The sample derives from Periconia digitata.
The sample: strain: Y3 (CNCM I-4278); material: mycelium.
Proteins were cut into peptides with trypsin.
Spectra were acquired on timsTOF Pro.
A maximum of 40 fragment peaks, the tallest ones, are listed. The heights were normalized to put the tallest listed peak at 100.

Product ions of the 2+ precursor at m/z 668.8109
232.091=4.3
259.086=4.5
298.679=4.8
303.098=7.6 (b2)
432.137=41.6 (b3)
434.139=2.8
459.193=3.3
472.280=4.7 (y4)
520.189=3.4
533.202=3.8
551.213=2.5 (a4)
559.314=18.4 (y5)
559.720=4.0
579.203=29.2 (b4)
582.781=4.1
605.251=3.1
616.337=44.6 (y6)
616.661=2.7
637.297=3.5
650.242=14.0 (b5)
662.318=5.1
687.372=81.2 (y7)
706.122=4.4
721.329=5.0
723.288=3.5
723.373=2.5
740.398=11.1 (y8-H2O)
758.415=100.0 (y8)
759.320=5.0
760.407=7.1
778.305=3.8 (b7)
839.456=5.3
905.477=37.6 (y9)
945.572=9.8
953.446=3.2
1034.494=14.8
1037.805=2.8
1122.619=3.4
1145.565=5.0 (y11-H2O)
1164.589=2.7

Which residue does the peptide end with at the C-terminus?
R = arginine.

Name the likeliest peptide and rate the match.
[Acetyl]-MEEFAAGSPLSR (prob. 0.99)

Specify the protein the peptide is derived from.
Nab2-like CCCH zinc finger domain-containing protein (PDIGIT_LOCUS8593, A0A9W4XP13), residues 1 to 12.

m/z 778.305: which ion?
The signal at m/z 778.305 is annotated b7: the first 7 residues (MEEFAAG), charge 1+.

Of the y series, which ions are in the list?
y4, y5, y6, y7, y8 and y9.